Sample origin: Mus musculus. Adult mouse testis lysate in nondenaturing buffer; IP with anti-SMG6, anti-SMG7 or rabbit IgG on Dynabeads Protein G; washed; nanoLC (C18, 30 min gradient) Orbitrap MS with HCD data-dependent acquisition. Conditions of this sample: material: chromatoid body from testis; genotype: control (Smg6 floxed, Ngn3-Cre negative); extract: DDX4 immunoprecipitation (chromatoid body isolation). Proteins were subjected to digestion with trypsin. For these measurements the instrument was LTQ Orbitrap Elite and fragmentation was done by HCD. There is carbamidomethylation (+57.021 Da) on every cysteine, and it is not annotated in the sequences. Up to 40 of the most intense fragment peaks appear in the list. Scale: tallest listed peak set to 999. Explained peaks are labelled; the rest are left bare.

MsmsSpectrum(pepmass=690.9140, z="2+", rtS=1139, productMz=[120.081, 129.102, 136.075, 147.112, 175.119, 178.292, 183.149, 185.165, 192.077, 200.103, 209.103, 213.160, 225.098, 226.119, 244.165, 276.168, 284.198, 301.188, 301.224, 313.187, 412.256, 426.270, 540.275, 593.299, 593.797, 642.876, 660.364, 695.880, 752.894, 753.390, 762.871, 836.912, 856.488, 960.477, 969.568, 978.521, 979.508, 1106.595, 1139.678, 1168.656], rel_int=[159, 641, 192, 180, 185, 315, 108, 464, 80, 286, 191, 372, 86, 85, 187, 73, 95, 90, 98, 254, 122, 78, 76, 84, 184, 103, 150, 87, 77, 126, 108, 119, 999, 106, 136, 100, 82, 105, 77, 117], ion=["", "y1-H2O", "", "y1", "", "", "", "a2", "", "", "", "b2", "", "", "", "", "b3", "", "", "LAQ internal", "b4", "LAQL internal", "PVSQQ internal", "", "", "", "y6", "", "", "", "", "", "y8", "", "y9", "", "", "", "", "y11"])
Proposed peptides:
1) VLAQLPVSQQLGK [99%]
Modified residues: none
Mass error: -0.1 ppm
Bond coverage: 6 of 12
Protein match: ATP-dependent RNA helicase TDRD9 (Tdrd9, Q14BI7)
Location: 598-610
Species: Mus musculus
Observed mass: 1379.813 Da
Stretches of unproven order: V1-L2, P6-V7, S8-G12